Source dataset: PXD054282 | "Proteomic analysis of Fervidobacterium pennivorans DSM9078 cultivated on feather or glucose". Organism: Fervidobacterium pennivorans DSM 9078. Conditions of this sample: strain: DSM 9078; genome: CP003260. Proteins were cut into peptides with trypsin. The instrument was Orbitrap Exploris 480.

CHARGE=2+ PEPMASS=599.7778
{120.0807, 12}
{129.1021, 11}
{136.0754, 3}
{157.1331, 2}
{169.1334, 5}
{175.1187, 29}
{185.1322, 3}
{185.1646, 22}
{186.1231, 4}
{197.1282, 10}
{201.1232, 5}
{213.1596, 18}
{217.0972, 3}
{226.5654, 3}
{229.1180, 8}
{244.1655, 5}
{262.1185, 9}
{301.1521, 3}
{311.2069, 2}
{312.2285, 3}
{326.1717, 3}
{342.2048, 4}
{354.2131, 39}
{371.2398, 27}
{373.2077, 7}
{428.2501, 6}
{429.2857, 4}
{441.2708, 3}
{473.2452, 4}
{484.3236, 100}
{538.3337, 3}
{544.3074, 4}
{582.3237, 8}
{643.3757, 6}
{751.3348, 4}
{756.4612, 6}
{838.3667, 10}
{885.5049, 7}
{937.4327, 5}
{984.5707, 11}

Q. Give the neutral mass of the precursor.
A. Applying (m/z − 1.00728) × 2 yields 1197.541 Da.

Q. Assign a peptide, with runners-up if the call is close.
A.
#1 FNVSYDNPSR	high

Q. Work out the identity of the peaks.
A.
- 120.0807: imm. F
- 136.0754: imm. Y
- 175.1187: y1
- 262.1185: b2
- 473.2452: y4
- 751.3348: y6
- 838.3667: y7
- 937.4327: y8

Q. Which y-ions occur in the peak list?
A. y1, y4, y6, y7 and y8.

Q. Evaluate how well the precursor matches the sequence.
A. Compared with the calculated m/z (599.7780), the error amounts to -0.3 ppm.